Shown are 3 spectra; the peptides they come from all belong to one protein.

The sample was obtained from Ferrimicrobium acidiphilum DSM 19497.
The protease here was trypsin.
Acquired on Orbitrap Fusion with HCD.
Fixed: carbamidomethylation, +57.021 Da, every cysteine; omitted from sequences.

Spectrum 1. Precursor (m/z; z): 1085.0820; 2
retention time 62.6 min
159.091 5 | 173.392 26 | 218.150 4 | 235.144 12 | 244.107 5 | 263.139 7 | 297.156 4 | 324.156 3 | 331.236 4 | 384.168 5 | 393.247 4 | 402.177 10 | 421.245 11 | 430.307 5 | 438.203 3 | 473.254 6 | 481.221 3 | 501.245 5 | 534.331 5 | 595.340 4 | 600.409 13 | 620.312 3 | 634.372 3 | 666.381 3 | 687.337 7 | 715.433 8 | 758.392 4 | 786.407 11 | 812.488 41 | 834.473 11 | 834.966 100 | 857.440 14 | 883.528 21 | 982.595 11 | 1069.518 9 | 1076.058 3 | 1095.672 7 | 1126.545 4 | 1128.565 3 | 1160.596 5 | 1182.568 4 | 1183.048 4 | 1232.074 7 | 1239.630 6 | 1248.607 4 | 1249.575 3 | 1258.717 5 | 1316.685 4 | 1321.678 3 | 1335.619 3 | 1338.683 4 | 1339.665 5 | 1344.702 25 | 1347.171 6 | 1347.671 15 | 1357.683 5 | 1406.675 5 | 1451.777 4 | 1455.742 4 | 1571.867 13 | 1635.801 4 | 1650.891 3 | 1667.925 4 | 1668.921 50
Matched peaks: {"218.150": "y2 +AK", "331.236": "y3 +L", "430.307": "y4 +V", "600.409": "y6 +GI", "715.433": "y7 +N[+0.9840]", "812.488": "y8 +P", "883.528": "y9 +A", "982.595": "y10 +V", "1095.672": "y11 +L", "1571.867": "y15", "1668.921": "y16 +P", "834.966": "y16(2+)", "244.107": "b2 +WG", "501.245": "b5 +VSA", "1357.683": "b13", "1650.891": "y16-H2O", "1339.665": "b13-H2O", "473.254": "a5", "324.156": "int(PPE)", "687.337": "int(PPESYL)", "159.091": "imm. W"}
Best match: WGVSAPPESYLVAPN[+0.9840]GIVLAK, secure

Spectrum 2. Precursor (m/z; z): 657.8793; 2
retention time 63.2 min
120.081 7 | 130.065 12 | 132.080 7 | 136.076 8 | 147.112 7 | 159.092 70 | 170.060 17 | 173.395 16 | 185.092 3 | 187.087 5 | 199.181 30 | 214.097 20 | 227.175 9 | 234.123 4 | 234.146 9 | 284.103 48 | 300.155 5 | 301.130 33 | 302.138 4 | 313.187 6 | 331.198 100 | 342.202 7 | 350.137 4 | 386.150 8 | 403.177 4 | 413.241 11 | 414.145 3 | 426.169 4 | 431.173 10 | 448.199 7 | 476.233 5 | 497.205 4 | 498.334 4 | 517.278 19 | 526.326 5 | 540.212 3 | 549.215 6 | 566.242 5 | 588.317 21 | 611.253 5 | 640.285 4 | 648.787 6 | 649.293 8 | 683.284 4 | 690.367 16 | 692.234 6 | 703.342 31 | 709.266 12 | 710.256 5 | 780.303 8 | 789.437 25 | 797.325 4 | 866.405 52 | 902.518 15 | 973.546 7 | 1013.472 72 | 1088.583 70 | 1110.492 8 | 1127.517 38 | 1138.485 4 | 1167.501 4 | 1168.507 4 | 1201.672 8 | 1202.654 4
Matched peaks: {"147.112": "y1 +K", "476.233": "y4 +AQ[+0.9840]E", "690.367": "y6 +TL", "789.437": "y7 +V", "902.518": "y8 +L", "973.546": "y9 +A", "1088.583": "y10 +D", "1201.672": "y11 +I", "227.175": "b2 +II", "342.202": "b3 +D", "413.241": "b4 +A", "526.326": "b5 +L", "199.181": "a2", "300.155": "int(IDA)"}
Best match: IIDALVTLAQ[+0.9840]EK, probable

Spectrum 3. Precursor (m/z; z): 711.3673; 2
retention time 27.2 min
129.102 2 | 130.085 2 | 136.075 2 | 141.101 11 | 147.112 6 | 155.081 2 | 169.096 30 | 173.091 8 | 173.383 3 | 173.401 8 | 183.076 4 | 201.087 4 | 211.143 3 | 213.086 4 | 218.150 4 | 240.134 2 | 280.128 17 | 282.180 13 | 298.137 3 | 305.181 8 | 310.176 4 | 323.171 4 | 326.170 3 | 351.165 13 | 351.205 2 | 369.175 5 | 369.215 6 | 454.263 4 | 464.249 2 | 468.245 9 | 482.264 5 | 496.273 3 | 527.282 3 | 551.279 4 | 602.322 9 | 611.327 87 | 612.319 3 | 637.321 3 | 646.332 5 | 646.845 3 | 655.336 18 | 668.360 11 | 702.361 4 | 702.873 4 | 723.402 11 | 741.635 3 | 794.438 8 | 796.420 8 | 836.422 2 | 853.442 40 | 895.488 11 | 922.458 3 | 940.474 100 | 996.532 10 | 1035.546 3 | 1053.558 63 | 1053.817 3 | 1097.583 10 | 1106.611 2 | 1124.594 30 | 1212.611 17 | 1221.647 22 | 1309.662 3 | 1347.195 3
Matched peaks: {"147.112": "y1 +K", "218.150": "y2 +A", "305.181": "y3 +S", "468.245": "y4 +Y", "668.360": "y6 +SL", "796.420": "y7 +Q", "853.442": "y8 +G", "940.474": "y9 +S", "1053.558": "y10 +L", "527.282": "y10(2+)", "1124.594": "y11 +A", "1221.647": "y12 +P", "611.327": "y12(2+)", "646.845": "y13(2+) +A", "201.087": "b2 +Q[+0.9840]A", "298.137": "b3 +P", "369.175": "b4 +A", "482.264": "b5 +L", "129.102": "y1-H2O", "130.085": "y1-NH3", "836.422": "y8-NH3", "922.458": "y9-H2O", "1035.546": "y10-H2O", "602.322": "y12-H2O(2+)", "183.076": "b2-H2O", "280.128": "b3-H2O", "351.165": "b4-H2O", "464.249": "b5-H2O", "551.279": "b6-H2O", "173.091": "a2", "454.263": "a5", "702.361": "p-H2O(2+)", "141.101": "int(AP-CO)", "169.096": "int(AP)", "240.134": "int(APA)", "282.180": "int(PAL)", "369.215": "int(PALS)", "136.075": "imm. Y"}
Best match: Q[+0.9840]APALSGQSLYSAK, secure

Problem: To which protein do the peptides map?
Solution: Thiol:disulfide interchange protein CycY (cycY, A0A0D8FTV3).

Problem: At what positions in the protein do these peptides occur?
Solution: QAPALSGQSLYSAK (51-64), WGVSAPPESYLVAPNGIVLAK (143-163), IIDALVTLAQEK (172-183).

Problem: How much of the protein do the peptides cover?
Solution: The peptides cover 47 of the 185 residues, i.e. 25%.